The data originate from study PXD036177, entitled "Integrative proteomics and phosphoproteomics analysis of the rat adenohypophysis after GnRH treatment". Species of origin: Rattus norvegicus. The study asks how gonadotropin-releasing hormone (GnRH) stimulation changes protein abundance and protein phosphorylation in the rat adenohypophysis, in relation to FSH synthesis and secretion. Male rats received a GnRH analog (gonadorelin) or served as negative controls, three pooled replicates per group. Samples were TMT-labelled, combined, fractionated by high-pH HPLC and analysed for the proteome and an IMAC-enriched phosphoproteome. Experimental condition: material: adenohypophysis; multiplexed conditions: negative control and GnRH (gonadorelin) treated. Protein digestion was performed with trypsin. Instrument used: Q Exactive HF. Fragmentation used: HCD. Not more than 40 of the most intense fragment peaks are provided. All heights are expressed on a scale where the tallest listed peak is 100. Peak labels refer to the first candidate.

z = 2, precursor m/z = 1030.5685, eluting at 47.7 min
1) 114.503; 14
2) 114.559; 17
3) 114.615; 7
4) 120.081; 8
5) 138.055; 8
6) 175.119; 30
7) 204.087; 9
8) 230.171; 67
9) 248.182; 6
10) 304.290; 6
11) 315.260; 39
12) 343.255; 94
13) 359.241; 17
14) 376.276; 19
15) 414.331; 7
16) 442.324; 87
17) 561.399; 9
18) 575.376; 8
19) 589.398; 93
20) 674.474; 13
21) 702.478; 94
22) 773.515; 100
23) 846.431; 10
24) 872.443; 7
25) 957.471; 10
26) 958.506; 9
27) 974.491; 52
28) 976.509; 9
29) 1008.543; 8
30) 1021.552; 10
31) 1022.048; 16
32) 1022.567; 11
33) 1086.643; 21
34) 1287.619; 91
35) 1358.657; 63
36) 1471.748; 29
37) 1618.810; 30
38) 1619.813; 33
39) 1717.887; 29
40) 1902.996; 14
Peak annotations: y1 = 175.119; y3 = 359.241; y8 = 846.431; y9 = 974.491; y12 = 1287.619; y13 = 1358.657; y14 = 1471.748; y15 = 1618.810; y16 = 1717.887; b1 = 343.255; b2 = 442.324; b3 = 589.398; b4 = 702.478; b5 = 773.515; b8 = 1086.643; y9-NH3 = 957.471; a1 = 315.260; a2 = 414.331; a3 = 561.399; parent-NH3 2+ = 1022.048; immonium F = 120.081; intact tag = 230.171; y15 isotope = 1619.813
What it could be:
1. (tmt)-IVFIAPTDQGAETEALR, probability 99%
Formula: C89[13C]4H151N22[15N]O29
Calculated mass: 2059.1153 Da
Precursor error: +3.5 ppm
Explained intensity: 85%
Protein match: 55 kDa erythrocyte membrane protein (Mpp1, Q6F6B2)
Location: 398-414
Taxon: Rattus norvegicus
Precursor neutral mass: 2059.122 Da
Cleavage: one end was not made by the enzyme
Order not fixed by the main ion series: P6-D8, G10-E14, A15-L16